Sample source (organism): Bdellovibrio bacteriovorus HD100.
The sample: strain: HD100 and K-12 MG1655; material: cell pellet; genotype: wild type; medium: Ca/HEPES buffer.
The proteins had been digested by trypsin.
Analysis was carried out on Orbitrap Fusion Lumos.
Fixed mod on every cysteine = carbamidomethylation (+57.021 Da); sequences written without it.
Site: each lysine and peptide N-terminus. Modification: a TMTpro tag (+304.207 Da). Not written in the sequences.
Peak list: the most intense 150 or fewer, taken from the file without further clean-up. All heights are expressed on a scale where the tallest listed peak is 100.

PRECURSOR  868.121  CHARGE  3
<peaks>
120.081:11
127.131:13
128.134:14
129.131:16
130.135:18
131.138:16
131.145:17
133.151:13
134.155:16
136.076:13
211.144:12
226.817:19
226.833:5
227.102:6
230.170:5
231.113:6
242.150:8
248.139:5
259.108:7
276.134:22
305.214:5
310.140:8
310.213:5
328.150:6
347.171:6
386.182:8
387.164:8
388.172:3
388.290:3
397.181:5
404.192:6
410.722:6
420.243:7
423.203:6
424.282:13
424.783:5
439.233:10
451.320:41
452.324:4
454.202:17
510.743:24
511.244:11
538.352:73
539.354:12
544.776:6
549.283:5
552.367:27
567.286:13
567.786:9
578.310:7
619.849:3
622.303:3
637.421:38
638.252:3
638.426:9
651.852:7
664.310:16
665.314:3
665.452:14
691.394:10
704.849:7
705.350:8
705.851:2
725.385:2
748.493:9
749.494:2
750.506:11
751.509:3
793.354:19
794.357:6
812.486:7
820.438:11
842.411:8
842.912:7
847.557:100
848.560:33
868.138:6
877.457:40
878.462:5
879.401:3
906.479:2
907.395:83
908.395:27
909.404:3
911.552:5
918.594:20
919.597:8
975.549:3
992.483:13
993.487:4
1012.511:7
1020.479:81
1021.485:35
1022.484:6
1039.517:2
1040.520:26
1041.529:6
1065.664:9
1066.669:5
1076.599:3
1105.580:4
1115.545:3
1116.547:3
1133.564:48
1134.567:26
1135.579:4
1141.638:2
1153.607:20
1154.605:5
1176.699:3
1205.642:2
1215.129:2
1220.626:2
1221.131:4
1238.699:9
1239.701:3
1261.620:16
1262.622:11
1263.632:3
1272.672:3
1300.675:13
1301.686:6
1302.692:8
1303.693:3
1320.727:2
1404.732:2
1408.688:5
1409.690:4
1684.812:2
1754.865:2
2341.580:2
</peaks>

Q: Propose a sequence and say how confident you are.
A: ADSLEGYLFPETYM[Oxidation]LTK
Conf.: confident

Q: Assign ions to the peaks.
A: 451.320 is y1, 552.367 is y2, 665.452 is y3, 812.486 is y4, 975.549 is y5, 1076.599 is y6, 1205.642 is y7, 1302.692 is y8, 651.852 is y8^2, 725.385 is y9^2, 578.310 is b3, 691.394 is b4, 820.438 is b5, 877.457 is b6, 1040.520 is b7, 1153.607 is b8, 1300.675 is b9, 748.493 is y4-CH4SO, 911.552 is y5-CH4SO, 1141.638 is y7-CH4SO, 1238.699 is y8-CH4SO, 619.849 is y8-CH4SO^2, 1272.672 is a9, 1301.686 is prec^2, 310.140 is int PET-H2O, 328.150 is int PET, 638.252 is int PETYM[Oxidation], 120.081 is imm F, 136.076 is imm Y, 305.214 is tag ion, 127.131 is reporter, 128.134 is reporter, 129.131 is reporter, 130.135 is reporter, 131.138 is reporter, 131.145 is reporter, 133.151 is reporter, 134.155 is reporter, 452.324 is y1+i, 749.494 is y4-CH4SO+i, 878.462 is b6+i, 1041.529 is b7+i, 1154.605 is b8+i, 1239.701 is y8-CH4SO+i, 1303.693 is y8+i
Looks chimeric with: DEDENLIQFQFAPLVSK, charge 3, m/z 867.81; its peaks: 538.352 is y2, 549.283 is b2, 637.421 is y3, 664.310 is b3, 750.506 is y4, 793.354 is b4, 847.557 is y5, 907.395 is b5, 918.594 is y6, 1020.479 is b6, 1065.664 is y7, 1133.564 is b7, 1261.620 is b8, 1408.688 is b9, 1754.865 is b12